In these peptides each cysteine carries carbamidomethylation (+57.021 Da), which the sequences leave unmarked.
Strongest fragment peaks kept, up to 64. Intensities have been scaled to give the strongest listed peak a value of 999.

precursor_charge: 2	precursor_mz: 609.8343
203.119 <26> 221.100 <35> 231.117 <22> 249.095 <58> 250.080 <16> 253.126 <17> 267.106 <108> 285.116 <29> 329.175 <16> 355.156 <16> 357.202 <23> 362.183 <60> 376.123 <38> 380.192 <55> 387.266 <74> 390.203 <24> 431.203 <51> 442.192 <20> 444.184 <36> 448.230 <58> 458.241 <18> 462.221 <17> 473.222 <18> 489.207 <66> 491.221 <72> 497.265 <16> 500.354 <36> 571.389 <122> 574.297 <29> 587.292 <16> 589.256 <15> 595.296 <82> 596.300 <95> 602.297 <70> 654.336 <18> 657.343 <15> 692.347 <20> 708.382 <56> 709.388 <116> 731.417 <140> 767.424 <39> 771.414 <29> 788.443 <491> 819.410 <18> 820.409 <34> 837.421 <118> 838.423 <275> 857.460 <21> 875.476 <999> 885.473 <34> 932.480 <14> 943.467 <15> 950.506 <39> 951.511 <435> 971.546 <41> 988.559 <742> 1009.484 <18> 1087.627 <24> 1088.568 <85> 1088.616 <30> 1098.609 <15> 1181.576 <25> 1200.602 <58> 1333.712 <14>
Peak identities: [(387.266, "y3 +IVR"), (500.354, "y4 +I"), (571.389, "y5 +A"), (731.417, "y6 +C"), (788.443, "y7 +G"), (875.476, "y8 +S"), (988.559, "y9 +L"), (1087.627, "y10 +V"), (231.117, "b2 +MV"), (771.414, "y7-NH3"), (857.460, "y8-H2O"), (203.119, "a2"), (458.241, "CAII internal")]
Leading candidate: MVLSGCAIIVR
P(correct): 0.99
Could also be: none
PTMs: only the fixed ones; Precursor error: -6.9 ppm; Source protein: Staphylococcal nuclease domain-containing protein 1 (Snd1, Q78PY7); Residues whose order the peaks leave open: I9-R11

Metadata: Sample organism: Mus musculus. The study asks how loss of the transmembrane protein TMEM232 causes immotile, malformed sperm and male infertility in mice. Sperm from caudal epididymides of three Tmem232 knockout and three wild-type adult mice were compared by TMT-labelled quantitative proteomics. Experimental condition: material: sperm from caudal epididymis; time: 8 weeks old; multiplexed genotypes: Tmem232 knockout and wild type. Cleavage enzyme: trypsin. Data acquired on timsTOF Pro. Charge deconvolution was applied to those fragments whose charge was readable.